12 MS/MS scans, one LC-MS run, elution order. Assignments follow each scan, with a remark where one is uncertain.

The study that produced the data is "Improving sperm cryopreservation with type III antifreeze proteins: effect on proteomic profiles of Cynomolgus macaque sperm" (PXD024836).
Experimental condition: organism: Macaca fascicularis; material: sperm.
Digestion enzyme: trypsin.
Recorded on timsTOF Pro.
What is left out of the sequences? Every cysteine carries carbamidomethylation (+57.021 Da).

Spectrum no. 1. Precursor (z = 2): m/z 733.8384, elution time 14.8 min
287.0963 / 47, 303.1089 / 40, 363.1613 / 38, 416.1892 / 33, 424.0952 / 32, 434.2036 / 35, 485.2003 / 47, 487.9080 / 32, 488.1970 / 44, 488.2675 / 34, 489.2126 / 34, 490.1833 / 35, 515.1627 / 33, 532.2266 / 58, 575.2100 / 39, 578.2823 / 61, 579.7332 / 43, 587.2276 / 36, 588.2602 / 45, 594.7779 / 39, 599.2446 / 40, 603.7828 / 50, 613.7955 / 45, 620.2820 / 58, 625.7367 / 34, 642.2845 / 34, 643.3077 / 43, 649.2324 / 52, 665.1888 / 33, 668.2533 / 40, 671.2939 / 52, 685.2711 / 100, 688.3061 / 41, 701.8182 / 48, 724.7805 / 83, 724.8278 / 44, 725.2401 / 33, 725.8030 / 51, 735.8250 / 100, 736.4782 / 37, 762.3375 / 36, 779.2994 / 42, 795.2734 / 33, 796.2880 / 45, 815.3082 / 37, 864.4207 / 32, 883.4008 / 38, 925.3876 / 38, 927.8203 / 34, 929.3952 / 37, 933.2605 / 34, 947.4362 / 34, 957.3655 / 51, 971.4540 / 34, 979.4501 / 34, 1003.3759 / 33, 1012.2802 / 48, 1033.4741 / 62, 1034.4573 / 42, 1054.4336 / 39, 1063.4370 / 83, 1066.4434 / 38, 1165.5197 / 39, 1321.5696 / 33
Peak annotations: 1033.4741 is y(9) | 363.1613 is b(3) +FNT | 434.2036 is b(4) +A | 594.7779 is y(11)-NH3^2+ | 416.1892 is b(4)-H2O | 724.8278 is p-H2O^2+
Leading candidate: FNTASDDNVTQVR [tentative]

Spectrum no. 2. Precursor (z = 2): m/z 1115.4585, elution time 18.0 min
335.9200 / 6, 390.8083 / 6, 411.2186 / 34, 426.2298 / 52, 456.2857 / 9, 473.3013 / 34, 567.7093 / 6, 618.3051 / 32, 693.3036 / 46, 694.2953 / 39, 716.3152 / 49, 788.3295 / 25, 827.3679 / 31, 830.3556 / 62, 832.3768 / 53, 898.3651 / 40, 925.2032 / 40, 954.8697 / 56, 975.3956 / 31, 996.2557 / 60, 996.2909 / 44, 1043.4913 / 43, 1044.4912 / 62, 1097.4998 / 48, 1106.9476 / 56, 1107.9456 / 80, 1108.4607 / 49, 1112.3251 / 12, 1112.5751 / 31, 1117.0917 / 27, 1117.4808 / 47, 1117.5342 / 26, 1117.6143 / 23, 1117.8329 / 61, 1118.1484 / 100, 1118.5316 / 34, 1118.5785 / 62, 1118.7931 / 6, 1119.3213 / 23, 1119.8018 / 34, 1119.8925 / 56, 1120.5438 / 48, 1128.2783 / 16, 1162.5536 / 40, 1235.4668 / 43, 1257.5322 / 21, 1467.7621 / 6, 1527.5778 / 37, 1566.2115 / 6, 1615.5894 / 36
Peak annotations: 693.3036 is y(6) | 830.3556 is y(7) +H | 567.7093 is y(10)^2+ +CSG | 1235.4668 is y(11) +T | 1527.5778 is y(13) +EY | 456.2857 is b(5) | 832.3768 is b(8) +CSE | 1106.9476 is p-NH3^2+
Leading candidate: ATALVCSEYTCSGHGVCDSR [fairly confident]
Theoretical neutral mass: 2228.9249 Da
Matched intensity: 17%
Order not fixed by the main ion series: A1-V5, C6-S7, C11-G13, G15-R20

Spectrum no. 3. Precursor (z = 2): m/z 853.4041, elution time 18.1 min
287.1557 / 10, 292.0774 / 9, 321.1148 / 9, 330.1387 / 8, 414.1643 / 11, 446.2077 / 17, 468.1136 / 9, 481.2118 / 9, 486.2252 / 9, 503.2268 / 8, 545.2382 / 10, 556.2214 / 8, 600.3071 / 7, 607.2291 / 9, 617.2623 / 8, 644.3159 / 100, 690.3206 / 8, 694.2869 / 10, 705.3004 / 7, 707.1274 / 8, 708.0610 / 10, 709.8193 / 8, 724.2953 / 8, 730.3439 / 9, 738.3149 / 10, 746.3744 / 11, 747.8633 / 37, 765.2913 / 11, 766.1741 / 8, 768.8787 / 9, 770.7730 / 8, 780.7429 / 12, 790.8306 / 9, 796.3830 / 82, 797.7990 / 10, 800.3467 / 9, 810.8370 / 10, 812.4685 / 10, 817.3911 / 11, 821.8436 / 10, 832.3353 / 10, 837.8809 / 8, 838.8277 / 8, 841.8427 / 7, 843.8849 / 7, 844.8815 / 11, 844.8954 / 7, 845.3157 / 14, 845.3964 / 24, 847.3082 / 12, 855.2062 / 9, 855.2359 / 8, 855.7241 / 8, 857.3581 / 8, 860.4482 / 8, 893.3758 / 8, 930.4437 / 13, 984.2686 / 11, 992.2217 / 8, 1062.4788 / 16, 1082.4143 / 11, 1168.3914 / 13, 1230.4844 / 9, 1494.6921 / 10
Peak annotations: 644.3159 is y(6) | 747.8633 is y(13)^2+ | 796.3830 is y(14)^2+ +P | 446.2077 is b(4) | 844.8954 is p-NH3^2+
Leading candidate: NPPHCLEITPPSSEK [fairly confident]
Theoretical neutral mass: 1704.8141 Da
Matched intensity: 30%
Order not fixed by the main ion series: P3-H4, C5-T9, P10-K15

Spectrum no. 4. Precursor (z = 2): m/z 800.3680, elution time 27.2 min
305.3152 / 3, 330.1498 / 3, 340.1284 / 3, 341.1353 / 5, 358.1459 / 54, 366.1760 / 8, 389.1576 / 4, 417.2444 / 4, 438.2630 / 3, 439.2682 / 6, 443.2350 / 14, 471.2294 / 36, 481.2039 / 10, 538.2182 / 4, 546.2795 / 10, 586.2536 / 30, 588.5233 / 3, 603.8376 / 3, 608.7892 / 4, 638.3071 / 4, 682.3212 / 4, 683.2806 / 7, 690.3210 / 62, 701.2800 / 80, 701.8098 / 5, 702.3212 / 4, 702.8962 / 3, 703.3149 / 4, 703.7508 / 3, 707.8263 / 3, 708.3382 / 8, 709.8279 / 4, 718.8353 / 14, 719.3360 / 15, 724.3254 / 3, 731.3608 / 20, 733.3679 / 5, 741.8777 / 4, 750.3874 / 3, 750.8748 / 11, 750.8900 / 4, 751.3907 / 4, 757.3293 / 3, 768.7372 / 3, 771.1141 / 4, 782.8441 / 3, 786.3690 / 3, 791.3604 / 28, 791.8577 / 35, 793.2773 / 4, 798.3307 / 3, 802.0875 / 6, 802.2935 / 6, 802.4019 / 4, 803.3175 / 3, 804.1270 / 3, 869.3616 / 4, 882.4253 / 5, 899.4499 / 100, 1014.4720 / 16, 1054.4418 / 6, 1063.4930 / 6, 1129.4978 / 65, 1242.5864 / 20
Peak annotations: 899.4499 is y(8) | 1014.4720 is y(9) +D | 1129.4978 is y(10) +D | 471.2294 is b(4) | 586.2536 is b(5) +D | 701.2800 is b(6) +D | 882.4253 is y(8)-NH3 | 443.2350 is a(4) | 791.3604 is p-H2O^2+ | 791.8577 is p-NH3^2+
Leading candidate: HIGYDDSAKGFDFK [tentative]

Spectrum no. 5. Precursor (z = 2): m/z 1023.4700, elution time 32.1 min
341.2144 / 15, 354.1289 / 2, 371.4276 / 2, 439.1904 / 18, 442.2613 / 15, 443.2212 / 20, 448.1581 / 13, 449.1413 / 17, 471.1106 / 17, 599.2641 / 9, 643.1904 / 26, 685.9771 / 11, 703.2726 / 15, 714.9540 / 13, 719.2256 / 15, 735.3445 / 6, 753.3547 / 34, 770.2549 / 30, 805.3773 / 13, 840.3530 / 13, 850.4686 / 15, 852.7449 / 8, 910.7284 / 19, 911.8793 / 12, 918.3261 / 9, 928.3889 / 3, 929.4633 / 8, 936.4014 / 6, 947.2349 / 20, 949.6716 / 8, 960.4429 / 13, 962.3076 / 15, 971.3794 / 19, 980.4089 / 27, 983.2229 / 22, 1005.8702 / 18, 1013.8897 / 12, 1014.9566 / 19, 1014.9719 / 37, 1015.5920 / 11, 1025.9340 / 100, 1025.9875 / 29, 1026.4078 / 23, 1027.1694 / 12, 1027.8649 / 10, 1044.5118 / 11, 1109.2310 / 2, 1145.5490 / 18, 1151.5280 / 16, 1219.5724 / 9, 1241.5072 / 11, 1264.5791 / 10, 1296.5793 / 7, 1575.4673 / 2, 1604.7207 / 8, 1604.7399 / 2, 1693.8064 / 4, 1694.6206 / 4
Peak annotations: 341.2144 is y(3) +PPK | 439.1904 is b(4) | 753.3547 is b(6) +WK | 1044.5118 is b(9) +PPP | 735.3445 is b(6)-H2O | 929.4633 is b(8)-H2O | 1014.9719 is p-NH3^2+
Leading candidate: ETAHWKPPPWNDMDPPK [fairly confident]
Theoretical neutral mass: 2044.9465 Da
Matched intensity: 15%
Order not fixed by the main ion series: E1-H4, W5-K6, W10-D14, P15-K17

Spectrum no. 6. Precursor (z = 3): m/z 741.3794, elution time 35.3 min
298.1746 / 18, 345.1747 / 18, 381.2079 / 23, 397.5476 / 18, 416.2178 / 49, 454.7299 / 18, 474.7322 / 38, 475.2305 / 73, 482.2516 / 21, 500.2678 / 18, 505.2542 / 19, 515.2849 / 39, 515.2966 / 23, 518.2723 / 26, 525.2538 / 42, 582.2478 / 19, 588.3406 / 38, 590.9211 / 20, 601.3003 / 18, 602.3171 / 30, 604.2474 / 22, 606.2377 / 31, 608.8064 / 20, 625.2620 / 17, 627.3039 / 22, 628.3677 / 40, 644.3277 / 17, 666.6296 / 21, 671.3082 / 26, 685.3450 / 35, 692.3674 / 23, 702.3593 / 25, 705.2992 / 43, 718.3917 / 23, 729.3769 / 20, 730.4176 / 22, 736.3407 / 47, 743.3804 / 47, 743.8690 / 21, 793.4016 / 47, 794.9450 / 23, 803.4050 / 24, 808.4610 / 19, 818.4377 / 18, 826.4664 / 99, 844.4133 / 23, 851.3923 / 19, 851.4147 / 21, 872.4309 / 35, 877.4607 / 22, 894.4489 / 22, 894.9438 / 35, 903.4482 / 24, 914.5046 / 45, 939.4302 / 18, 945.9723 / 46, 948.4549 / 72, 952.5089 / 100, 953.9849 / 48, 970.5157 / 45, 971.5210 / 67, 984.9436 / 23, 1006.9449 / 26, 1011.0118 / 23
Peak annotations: 416.2178 is y(4) | 515.2849 is y(5) +V | 628.3677 is y(6) +I | 826.4664 is y(8) +PT | 970.5157 is y(10) +GS | 903.4482 is y(19)^2+ | 953.9849 is y(20)^2+ +T | 518.2723 is b(5) | 808.4610 is y(8)-H2O | 952.5089 is y(10)-H2O | 743.3804 is y(16)-NH3^2+ | 793.4016 is y(17)-H2O^2+ | 844.4133 is y(18)-NH3^2+ | 894.4489 is y(19)-H2O^2+ | 894.9438 is y(19)-NH3^2+ | 298.1746 is b(3)-H2O | 500.2678 is b(5)-H2O | 601.3003 is b(6)-H2O | 702.3593 is b(7)-H2O | 803.4050 is b(8)-H2O
Leading candidate: TTITTTTTSSSGLGSPTIVGSPR [fairly confident]
Theoretical neutral mass: 2221.1438 Da
Matched intensity: 38%
Order not fixed by the main ion series: T1-I3, T6-L13, G14-S15, P16-T17, G20-R23

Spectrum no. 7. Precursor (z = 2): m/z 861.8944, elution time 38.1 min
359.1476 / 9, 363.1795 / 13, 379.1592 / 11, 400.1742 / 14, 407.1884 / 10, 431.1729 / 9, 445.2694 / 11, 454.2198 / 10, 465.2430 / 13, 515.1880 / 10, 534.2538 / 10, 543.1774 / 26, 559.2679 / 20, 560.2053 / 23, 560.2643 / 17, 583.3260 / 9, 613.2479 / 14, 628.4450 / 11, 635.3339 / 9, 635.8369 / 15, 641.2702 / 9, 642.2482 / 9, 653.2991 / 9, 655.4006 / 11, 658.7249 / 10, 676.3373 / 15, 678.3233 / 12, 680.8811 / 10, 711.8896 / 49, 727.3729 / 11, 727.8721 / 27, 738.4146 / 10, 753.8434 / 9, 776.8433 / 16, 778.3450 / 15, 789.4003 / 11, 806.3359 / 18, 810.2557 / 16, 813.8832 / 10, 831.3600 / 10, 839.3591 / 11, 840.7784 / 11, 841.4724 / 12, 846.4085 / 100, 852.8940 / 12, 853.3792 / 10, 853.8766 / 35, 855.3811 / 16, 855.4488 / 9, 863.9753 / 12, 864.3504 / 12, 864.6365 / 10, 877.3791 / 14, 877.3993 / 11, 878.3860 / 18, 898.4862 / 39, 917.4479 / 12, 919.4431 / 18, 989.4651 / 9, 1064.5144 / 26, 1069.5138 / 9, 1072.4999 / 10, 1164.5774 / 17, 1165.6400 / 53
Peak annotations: 363.1795 is y(3) +SEK | 678.3233 is y(6) +DVT | 846.4085 is y(8) +PA | 917.4479 is y(9) +A | 1064.5144 is y(10) +F | 776.8433 is y(14)^2+ | 400.1742 is b(4) | 560.2053 is b(5) +C | 806.3359 is b(7) +VF | 877.3791 is b(8) +A | 653.2991 is y(12)-H2O^2+ | 543.1774 is b(5)-NH3 | 641.2702 is b(6)-H2O | 642.2482 is b(6)-NH3 | 778.3450 is a(7) | 852.8940 is p-H2O^2+ | 853.3792 is p-NH3^2+
Leading candidate: LGDNCVFAPADVTSEK [fairly confident]
Theoretical neutral mass: 1721.7931 Da
Matched intensity: 33%
Order not fixed by the main ion series: L1-G2, D3-N4, P9-A10, D11-T13, S14-K16

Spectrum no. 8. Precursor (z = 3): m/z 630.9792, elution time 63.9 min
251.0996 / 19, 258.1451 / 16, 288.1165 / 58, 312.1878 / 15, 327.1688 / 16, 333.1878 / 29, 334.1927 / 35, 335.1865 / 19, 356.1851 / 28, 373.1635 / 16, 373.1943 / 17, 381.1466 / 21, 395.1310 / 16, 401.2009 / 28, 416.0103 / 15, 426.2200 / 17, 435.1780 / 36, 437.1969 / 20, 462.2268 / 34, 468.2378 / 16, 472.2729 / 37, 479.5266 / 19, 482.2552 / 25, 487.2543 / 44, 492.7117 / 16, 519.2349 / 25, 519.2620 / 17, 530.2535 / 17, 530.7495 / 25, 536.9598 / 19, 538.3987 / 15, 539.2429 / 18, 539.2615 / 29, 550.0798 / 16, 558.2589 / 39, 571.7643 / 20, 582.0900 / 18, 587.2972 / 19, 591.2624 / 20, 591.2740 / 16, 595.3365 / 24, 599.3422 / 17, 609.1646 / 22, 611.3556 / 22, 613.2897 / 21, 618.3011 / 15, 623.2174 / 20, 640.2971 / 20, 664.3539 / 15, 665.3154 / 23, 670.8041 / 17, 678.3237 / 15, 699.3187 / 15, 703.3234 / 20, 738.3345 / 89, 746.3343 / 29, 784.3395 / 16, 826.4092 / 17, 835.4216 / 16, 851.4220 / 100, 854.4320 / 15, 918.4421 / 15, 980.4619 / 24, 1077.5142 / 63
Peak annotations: 333.1878 is y(2) +WK | 462.2268 is y(3) +E | 591.2740 is y(4) +E | 738.3345 is y(5) +F | 851.4220 is y(6) +L | 426.2200 is y(6)^2+ | 980.4619 is y(7) +E | 1077.5142 is y(8) +P | 539.2615 is y(8)^2+ | 530.2535 is y(8)-H2O^2+ | 530.7495 is y(8)-NH3^2+ | 482.2552 is b(5)-H2O | 595.3365 is b(6)-H2O | 288.1165 is internal ADT | 401.2009 is internal ADTL
Leading candidate: IVADTLSNPELFEEWK [fairly confident]
Theoretical neutral mass: 1889.9411 Da
Matched intensity: 37%
Order not fixed by the main ion series: I1-N8, W15-K16

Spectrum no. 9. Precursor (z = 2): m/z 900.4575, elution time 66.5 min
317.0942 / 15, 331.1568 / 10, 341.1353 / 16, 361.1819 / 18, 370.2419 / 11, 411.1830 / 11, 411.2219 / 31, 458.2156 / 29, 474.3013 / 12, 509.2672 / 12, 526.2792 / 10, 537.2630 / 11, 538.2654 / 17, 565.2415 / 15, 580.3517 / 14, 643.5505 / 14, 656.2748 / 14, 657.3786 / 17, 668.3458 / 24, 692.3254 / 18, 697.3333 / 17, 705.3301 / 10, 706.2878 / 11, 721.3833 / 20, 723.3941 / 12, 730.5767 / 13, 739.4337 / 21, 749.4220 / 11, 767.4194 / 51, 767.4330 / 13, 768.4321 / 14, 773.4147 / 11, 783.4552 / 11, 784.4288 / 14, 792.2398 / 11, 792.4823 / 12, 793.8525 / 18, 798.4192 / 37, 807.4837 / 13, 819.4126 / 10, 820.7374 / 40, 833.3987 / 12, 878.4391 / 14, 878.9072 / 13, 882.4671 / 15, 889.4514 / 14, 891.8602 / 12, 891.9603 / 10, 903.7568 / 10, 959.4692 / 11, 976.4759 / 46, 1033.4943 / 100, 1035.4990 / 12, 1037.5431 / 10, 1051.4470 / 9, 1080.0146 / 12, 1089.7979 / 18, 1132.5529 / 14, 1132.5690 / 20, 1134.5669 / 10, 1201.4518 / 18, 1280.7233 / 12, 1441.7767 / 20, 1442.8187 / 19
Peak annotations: 361.1819 is y(3) +EGR | 705.3301 is y(6) +CAL | 889.4514 is y(8) +AL | 976.4759 is y(9) +S | 1033.4943 is y(10) +G | 1132.5690 is y(11) +V | 1441.7767 is y(14) +PVI | 721.3833 is y(14)^2+ | 668.3458 is b(7) | 767.4330 is b(8) +V | 959.4692 is y(9)-NH3 | 798.4192 is y(16)-H2O^2+ | 537.2630 is b(6)-H2O | 749.4220 is b(8)-H2O | 739.4337 is a(8) | 891.9603 is p-NH3^2+
Leading candidate: GEATPVIVGSALCALEGR [fairly confident]
Theoretical neutral mass: 1798.9247 Da
Matched intensity: 35%
Order not fixed by the main ion series: G1-T4, P5-I7, A11-L12, C13-L15, E16-R18

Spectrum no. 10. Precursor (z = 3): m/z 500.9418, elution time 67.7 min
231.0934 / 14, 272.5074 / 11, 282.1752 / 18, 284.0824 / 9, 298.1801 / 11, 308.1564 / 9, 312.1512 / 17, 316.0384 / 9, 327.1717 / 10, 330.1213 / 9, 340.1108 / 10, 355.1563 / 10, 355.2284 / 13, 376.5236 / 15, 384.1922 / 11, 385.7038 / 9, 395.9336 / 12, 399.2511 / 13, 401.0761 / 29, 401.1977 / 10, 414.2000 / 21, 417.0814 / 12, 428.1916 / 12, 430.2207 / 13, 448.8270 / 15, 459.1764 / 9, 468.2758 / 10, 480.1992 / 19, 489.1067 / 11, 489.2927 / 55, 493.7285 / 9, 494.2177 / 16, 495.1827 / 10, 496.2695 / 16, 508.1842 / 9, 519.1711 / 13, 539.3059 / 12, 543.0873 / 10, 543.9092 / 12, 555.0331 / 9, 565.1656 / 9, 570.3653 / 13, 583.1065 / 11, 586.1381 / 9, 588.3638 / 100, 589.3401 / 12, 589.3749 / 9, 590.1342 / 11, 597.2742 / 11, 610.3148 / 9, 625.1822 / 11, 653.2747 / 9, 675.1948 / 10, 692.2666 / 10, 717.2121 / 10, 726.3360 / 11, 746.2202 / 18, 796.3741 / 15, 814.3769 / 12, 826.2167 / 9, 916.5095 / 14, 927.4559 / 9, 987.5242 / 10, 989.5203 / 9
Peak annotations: 588.3638 is y(6) | 916.5095 is y(9) +NDV | 401.1977 is b(4) | 570.3653 is y(6)-H2O | 496.2695 is b(5)-H2O | 796.3741 is b(8)-H2O
Leading candidate: GLETIANDVVSLAAK [tentative]

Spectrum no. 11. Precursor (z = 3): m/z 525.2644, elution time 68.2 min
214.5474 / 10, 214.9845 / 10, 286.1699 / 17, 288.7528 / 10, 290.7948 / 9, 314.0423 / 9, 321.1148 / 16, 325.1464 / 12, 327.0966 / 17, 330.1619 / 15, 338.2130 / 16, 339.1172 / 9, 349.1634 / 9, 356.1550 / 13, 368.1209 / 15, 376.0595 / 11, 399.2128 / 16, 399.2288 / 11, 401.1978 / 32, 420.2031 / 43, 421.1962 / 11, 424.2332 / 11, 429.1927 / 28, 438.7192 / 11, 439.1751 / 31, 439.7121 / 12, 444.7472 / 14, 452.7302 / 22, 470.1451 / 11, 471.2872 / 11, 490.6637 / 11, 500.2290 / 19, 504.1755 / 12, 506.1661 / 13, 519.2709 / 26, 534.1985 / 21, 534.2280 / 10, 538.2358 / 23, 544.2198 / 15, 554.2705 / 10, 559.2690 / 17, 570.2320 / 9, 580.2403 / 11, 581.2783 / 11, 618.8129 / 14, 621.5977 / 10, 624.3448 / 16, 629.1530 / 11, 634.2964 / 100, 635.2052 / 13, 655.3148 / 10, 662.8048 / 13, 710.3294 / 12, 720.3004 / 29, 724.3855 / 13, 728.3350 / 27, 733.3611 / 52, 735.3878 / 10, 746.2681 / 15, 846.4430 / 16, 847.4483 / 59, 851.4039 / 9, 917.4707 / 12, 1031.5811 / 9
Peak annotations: 349.1634 is y(3) +SDK | 420.2031 is y(4) +A | 519.2709 is y(5) +V | 634.2964 is y(6) +D | 733.3611 is y(7) +V | 846.4430 is y(8) +L | 544.2198 is b(5) | 728.3350 is b(7) +LA | 710.3294 is b(7)-H2O | 429.1927 is internal LADE
Leading candidate: DLADELALVDVASDK [fairly confident]
Theoretical neutral mass: 1572.7883 Da
Matched intensity: 29%
Order not fixed by the main ion series: D1-E5, L6-A7, S13-K15

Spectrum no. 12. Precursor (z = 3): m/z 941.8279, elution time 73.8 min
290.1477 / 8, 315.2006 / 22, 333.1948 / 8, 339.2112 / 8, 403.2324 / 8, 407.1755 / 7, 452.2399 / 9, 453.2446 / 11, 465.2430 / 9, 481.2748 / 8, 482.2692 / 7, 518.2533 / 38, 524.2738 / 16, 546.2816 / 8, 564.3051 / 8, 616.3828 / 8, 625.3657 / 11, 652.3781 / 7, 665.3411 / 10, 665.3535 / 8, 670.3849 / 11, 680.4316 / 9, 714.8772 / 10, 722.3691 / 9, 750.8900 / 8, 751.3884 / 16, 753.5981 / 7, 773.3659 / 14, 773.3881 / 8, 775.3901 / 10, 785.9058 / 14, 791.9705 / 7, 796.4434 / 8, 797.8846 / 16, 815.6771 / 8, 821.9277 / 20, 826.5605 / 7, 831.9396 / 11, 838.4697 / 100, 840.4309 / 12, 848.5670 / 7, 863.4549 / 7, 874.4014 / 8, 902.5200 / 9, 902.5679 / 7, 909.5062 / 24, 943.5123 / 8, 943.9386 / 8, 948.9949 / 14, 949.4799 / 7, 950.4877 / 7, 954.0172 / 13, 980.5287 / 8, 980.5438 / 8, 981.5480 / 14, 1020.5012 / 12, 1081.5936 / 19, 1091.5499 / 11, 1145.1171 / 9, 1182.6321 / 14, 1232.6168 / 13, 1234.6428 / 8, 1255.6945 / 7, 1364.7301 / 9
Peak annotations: 315.2006 is y(3) +PAK | 670.3849 is y(8) | 838.4697 is y(10) +PA | 909.5062 is y(11) +A | 980.5438 is y(12) +A | 1081.5936 is y(13) +T | 1182.6321 is y(14) +T | 796.4434 is y(19)^2+ | 831.9396 is y(20)^2+ +A | 403.2324 is b(4) | 518.2533 is b(5) +D | 773.3881 is b(8) +PSA | 1232.6168 is b(13) | 482.2692 is y(12)-NH3^2+ | 943.5123 is y(23)-H2O^2+ | 1145.1171 is y(27)-NH3^2+ | 453.2446 is internal PAAAAA
Leading candidate: AFLADPSAFVAAAPVAAATTAAPAAAAAAPAK [fairly confident]
Theoretical neutral mass: 2822.4967 Da
Matched intensity: 41%
Order not fixed by the main ion series: A1-A4, P6-A8, F9-A12, P14-A18, P23-A24, P30-K32